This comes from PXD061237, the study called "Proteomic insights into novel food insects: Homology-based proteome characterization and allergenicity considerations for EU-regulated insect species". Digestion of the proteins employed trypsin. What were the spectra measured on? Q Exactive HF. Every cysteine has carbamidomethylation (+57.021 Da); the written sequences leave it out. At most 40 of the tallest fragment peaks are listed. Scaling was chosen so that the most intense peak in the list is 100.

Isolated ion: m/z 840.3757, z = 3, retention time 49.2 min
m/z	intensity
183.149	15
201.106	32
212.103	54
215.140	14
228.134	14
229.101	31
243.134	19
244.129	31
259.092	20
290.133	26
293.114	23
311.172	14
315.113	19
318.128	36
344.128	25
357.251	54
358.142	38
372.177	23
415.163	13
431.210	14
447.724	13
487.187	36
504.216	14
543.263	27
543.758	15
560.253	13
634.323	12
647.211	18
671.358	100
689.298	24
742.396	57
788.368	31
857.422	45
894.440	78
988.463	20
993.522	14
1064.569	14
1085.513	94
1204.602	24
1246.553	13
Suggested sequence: YEVCVDAESDFPNVPYMNLEK (strong)
Molecular formula: C111H163N25O38S2
Theoretical neutral mass: 2518.1032 Da
Precursor error: +0.8 ppm
Assignments: 293.114: b2; 447.724: y7²⁺; 634.323: y5; 894.440: y7; 1204.602: y10